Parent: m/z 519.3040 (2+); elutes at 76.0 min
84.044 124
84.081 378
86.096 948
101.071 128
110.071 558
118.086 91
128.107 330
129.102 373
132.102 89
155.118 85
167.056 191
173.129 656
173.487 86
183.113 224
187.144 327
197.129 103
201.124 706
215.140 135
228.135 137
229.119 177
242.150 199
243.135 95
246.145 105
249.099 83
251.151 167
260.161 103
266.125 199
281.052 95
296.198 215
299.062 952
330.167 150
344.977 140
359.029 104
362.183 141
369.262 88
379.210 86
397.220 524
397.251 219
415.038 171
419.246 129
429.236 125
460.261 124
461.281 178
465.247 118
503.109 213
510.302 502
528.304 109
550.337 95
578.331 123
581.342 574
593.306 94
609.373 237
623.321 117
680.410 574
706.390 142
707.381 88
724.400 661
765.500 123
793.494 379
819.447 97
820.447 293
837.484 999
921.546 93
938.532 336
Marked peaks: 132.10 y1, 260.16 y2, 397.22 y3, 510.30 y4, 609.37 y5, 724.40 y6, 837.48 y7, 419.25 y7++, 938.53 y8, 201.12 b2, 429.24 b4, 528.30 b5, 242.15 y2-H2O, 243.14 y2-NH3, 379.21 y3-H2O, 706.39 y6-H2O, 183.11 b2-H2O, 296.20 b3-H2O, 173.13 a2, 187.14 int TL-CO, 197.13 int TL-H2O, 215.14 int TL, 229.12 int LD, 251.15 int LH, 266.13 int HQ, 330.17 int TLD, 465.25 int DVLH, 84.04 Q-NH3 immonium, 86.10 L/I immonium, 101.07 Q immonium, 110.07 H immonium
Peptide call: VTLDVLHQI
Confidence in the match: 0.99
PTMs: none
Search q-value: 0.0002
Precursor neutral mass: 1036.593 Da
Likely also present: RVLPDVLQV/2 at m/z 519.82, with 118.09 y1, 246.15 y2, 369.26 b3, 581.34 b5, 680.41 b6, 793.49 b7

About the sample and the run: The specimen is from Homo sapiens. Sample conditions: run type: fraction series; strain: SK-N-MC expressing HLA-A*02:01; material: cells; health: Ewing sarcoma; treatment: interferon gamma; dose: 100 IU/mL; time: 24 h; extract: HLA class I peptides (bb7.2 immunoprecipitation); fraction: 5. Keep in mind that nobody digested this sample with a protease before measuring it. For these measurements the instrument was Orbitrap Fusion and fragmentation was done by HCD.